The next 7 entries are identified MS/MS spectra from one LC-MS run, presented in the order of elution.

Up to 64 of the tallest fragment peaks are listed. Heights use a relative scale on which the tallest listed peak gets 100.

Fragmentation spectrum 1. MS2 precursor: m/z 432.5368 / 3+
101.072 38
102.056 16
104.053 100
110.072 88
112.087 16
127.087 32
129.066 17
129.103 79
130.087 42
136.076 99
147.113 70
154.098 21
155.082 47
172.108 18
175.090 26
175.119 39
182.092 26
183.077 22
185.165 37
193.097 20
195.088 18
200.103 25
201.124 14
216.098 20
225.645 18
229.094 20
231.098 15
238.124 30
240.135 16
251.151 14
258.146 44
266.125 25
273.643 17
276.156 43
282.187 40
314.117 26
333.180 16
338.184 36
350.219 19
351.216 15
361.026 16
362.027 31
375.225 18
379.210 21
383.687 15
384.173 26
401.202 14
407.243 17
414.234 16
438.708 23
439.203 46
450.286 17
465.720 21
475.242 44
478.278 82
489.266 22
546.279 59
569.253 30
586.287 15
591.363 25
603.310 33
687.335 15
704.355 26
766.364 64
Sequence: QAMAQGYAHYR - 0.99
Monoisotopic mass: 1294.5877 Da
Bond coverage: 6 of 10
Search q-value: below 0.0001
Order not fixed by the main ion series: Q1-A2, M3-Q5, G6-Y7
Fragment ions: y1 = 175.119, y2 = 338.184, y3 = 475.242, y3(2+) = 238.124, y4 = 546.279, y4(2+) = 273.643, y6 = 766.364, y6(2+) = 383.687, b2 = 200.103, y7-NH3(2+) = 439.203, b2-H2O = 182.092, b2-NH3 = 183.077, b3-NH3 = 314.117, b4-H2O = 384.173, b6-H2O = 569.253, a1 = 101.072, a2 = 172.108, imm M = 104.053, imm H = 110.072, imm R-NH3 = 112.087, imm Y = 136.076

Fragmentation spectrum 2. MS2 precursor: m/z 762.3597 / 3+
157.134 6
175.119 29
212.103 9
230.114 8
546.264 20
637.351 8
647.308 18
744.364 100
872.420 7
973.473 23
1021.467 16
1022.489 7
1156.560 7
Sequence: ALMIHAGPDDYQTQPTGAAGDR - 0.90
Monoisotopic mass: 2284.0542 Da
Bond coverage: 7 of 21
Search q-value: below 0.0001
Order not fixed by the main ion series: A1-A6, G7-Q12, G17-D21
Fragment ions: y1 = 175.119, y6 = 546.264, y7 = 647.308, y8 = 744.364, y9 = 872.420, y10 = 973.473, b6 = 637.351, a2 = 157.134, int. QT-H2O = 212.103, int. QT = 230.114

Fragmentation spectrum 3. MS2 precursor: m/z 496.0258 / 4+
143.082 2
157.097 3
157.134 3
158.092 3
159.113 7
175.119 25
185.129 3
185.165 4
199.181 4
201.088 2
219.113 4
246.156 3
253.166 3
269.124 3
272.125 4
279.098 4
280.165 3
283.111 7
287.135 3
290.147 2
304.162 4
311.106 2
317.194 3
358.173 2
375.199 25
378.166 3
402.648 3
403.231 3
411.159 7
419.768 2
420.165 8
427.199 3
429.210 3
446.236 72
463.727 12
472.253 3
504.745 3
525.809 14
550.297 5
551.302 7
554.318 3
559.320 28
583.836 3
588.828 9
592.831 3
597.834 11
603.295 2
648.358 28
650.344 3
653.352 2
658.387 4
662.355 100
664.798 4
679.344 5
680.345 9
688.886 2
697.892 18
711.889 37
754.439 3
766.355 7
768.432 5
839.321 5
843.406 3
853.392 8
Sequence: LRGEILRPDGSEVIAAER - 0.99
Monoisotopic mass: 1980.0752 Da
Bond coverage: 10 of 17
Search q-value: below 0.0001
Order not fixed by the main ion series: L1-R7, P8-D9
Fragment ions: y1 = 175.119, y2 = 304.162, y3 = 375.199, y4 = 446.236, y5 = 559.320, y5(2+) = 280.165, y6 = 658.387, b7(2+) = 419.768, b9(2+) = 525.809, b10(2+) = 554.318, b11(2+) = 597.834, b12(2+) = 662.355, b13(2+) = 711.889, b14(2+) = 768.432, y1-NH3 = 158.092, y2-NH3 = 287.135, y3-NH3 = 358.173, y4-NH3 = 429.210, b2-NH3 = 253.166, b11-H2O(2+) = 588.828, b12-H2O(2+) = 653.352, int. AA = 143.082, int. IA-CO = 157.134, int. IA = 185.129, int. AE = 201.088, int. AAE = 272.125

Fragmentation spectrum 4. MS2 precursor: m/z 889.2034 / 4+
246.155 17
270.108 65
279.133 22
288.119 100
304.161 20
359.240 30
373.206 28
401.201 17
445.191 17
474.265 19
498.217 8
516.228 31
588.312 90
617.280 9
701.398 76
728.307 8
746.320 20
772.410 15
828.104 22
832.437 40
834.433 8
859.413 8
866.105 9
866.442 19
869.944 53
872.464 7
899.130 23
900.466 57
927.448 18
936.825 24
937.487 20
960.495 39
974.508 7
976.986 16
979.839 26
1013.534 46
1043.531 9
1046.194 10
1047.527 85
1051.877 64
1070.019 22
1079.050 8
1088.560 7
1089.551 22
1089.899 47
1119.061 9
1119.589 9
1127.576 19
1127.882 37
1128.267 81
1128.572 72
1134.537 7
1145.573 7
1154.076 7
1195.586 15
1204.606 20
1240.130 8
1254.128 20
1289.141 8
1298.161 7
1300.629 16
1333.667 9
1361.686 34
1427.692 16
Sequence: ATDLDTEIVDRAPAQVERPGATTVSAGMLNDIAR - 0.99
Monoisotopic mass: 3552.7842 Da
Bond coverage: 20 of 33
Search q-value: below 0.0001
Order not fixed by the main ion series: A1-D3, D10-A12, Q15-T22, A26-G27, A33-R34
Fragment ions: y2 = 246.155, y3 = 359.240, y4 = 474.265, y5 = 588.312, y6 = 701.398, y7 = 832.437, y9 = 960.495, y10 = 1047.527, y20(2+) = 1043.531, y21(2+) = 1079.050, y22(2+) = 1127.576, y25(3+) = 866.105, y26(3+) = 899.130, y27(3+) = 936.825, y28(3+) = 979.839, y29(3+) = 1013.534, y30(3+) = 1051.877, y31(3+) = 1089.551, b3 = 288.119, b4 = 401.201, b5 = 516.228, b6 = 617.280, b7 = 746.320, b8 = 859.413, b12 = 1300.629, b22(2+) = 1154.076, b23(2+) = 1204.606, b24(2+) = 1254.128, b27(2+) = 1361.686, y11-H2O = 1128.572, y22-NH3(2+) = 1119.061, b3-H2O = 270.108, b5-H2O = 498.217, b7-H2O = 728.307, b22-NH3(2+) = 1145.573, b23-H2O(2+) = 1195.586, b25-NH3(2+) = 1289.141, a4 = 373.206, int. TDLD = 445.191, y25(3+) 13C = 866.442

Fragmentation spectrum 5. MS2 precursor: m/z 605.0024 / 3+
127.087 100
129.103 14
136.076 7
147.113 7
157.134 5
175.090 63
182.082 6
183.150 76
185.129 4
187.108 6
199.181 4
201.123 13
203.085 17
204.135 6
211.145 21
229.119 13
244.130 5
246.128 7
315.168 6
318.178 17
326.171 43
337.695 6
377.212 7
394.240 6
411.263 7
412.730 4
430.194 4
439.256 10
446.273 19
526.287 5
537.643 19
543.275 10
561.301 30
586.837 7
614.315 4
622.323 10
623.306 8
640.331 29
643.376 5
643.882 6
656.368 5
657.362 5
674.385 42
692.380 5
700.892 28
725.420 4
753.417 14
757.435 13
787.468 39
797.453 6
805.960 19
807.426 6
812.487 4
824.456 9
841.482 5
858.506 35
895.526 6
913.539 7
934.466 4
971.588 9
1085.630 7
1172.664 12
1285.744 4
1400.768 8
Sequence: AMPIDLSNLALLDKNGK - 0.99
Monoisotopic mass: 1811.9815 Da
Bond coverage: 15 of 16
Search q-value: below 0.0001
Order not fixed by the main ion series: A1-M2
Fragment ions: y1 = 147.113, y2 = 204.135, y3 = 318.178, y4 = 446.273, y5 = 561.301, y6 = 674.385, y6(2+) = 337.695, y7 = 787.468, y7(2+) = 394.240, y8 = 858.506, y9 = 971.588, y10 = 1085.630, y11 = 1172.664, y11(2+) = 586.837, y12 = 1285.744, y12(2+) = 643.376, y13 = 1400.768, y13(2+) = 700.892, y14(2+) = 757.435, y15(2+) = 805.960, y15(3+) = 537.643, b2 = 203.085, y1-H2O = 129.103, y2-NH3 = 187.108, y6-H2O = 656.368, y6-NH3 = 657.362, y8-NH3 = 841.482, y13-NH3(2+) = 692.380, y15-NH3(2+) = 797.453, a2 = 175.090, int. LA-CO = 157.134, int. PI-CO = 183.150, int. LA = 185.129, int. LS = 201.123, int. PI = 211.145, int. ID = 229.119, int. DK = 244.130, int. LSN = 315.168, int. PID = 326.171, int. DLSN = 430.194, int. PIDL = 439.256, int. PIDLS = 526.287, int. PIDLSN = 640.331, y12(2+) 13C = 643.882

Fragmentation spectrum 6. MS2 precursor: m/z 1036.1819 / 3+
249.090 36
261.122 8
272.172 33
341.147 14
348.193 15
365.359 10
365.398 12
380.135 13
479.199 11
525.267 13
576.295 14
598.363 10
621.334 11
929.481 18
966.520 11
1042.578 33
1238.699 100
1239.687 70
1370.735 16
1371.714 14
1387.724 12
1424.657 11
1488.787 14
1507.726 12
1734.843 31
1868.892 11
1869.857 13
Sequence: TM[Oxidation]MVDTQVRPNEVTSYPVIEAMLNVPR - 0.85; another sequence or form - 0.15
Monoisotopic mass: 3105.5297 Da
Bond coverage: 9 of 26
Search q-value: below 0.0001
Order not fixed by the main ion series: T1-M2, D5-T14, S15-Y16, P17-V18, E20-M22, L23-V25, P26-R27
Fragment ions: y2 = 272.172, y5 = 598.363, y8 = 929.481, y9 = 1042.578, y11 = 1238.699, y13 = 1488.787, b2 = 249.090, b3 = 380.135, b4 = 479.199, int. YP = 261.122, int. PNE = 341.147

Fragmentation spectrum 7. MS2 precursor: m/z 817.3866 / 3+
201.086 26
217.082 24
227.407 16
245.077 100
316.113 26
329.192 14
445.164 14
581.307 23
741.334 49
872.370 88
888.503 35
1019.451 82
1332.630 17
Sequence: DEAEPLVHDVLNVFMC[Carbamidomethyl]TGFTR - 0.90
Monoisotopic mass: 2449.1406 Da
Bond coverage: 8 of 20
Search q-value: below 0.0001
Order not fixed by the main ion series: D1-E2, P5-N12, T17-R21
Fragment ions: y5 = 581.307, y6 = 741.334, y7 = 872.370, y8 = 1019.451, b2 = 245.077, b3 = 316.113, b4 = 445.164, b12 = 1332.630, a2 = 217.082, int. EA = 201.086

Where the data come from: The sample under study is from Paracoccus denitrificans PD1222. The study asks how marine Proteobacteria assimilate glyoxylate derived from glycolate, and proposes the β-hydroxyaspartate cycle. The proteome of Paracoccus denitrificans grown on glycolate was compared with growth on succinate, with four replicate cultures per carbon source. The sample: strain: PD1222; material: cells; time: mid-exponential phase; extract: SDS lysate, tryptic peptides (SP3). The proteins were cleaved with trypsin. MS used: Q Exactive.